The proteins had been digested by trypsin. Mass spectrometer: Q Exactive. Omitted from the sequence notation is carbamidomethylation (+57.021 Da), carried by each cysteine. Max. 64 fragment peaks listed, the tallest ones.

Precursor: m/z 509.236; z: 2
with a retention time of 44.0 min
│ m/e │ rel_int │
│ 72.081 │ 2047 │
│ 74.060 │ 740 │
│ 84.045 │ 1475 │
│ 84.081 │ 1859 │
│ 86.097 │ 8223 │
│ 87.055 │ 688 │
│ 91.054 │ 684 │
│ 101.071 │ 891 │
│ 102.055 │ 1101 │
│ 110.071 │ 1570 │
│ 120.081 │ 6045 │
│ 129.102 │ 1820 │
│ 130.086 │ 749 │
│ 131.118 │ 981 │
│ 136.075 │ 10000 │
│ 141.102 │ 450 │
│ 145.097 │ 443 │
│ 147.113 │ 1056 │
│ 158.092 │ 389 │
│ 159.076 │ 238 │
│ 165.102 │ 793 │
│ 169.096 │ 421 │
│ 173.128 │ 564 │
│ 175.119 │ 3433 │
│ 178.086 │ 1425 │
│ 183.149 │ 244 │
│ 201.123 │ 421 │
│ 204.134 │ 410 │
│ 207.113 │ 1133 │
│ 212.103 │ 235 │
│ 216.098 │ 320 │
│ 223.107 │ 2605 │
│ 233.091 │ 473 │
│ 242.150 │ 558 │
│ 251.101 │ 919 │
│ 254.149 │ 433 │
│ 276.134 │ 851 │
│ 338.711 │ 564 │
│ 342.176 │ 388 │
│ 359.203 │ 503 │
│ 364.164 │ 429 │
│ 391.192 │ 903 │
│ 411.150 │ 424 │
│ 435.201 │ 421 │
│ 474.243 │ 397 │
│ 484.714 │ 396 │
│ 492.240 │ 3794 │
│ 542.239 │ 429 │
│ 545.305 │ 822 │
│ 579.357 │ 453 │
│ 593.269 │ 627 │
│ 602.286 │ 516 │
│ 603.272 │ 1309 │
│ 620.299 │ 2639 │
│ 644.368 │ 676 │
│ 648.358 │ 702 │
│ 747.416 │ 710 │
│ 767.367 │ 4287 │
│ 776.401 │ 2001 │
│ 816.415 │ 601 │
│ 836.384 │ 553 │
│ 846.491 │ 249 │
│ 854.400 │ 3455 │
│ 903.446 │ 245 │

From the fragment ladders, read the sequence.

The precursor at m/z 509.236, charge 2+, has a neutral mass of 1016.457 Da.

y ions: C-terminus first, starting mass water plus a proton (19.018):
y1 175.119: +156.101 = R
y3 391.192: +216.073 = a gap that fits D + T, or E + S (order open)
y4 492.240: +101.048 = T
y5 620.299: +128.059 = Q
y6 767.367: +147.068 = F
y7 854.400: +87.033 = S
Subtract the last y ion from the whole peptide (MH+): 163.06 = Y

What the steps support is YSFQT(216.073 Da)R; they leave the rest open.

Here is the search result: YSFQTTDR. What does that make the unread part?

216.073: TD, 216.075 by calculation
The whole peptide comes to 1016.456 Da, against 1016.457 measured.

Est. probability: 99%
Interpreted peaks: y1 (175.119); y3 (391.192); y4 (492.240); y5 (620.299); y6 (767.367); y7 (854.400); b2 (251.101); y1-NH3 (158.092); y5-H2O (602.286); y5-NH3 (603.272); y7-H2O (836.384); b2-H2O (233.091); a2 (223.107); internal-FQ (276.134); imm(T) (74.060); imm(Q-NH3) (84.045); imm(Q) (101.071); imm(F) (120.081); imm(Y) (136.075)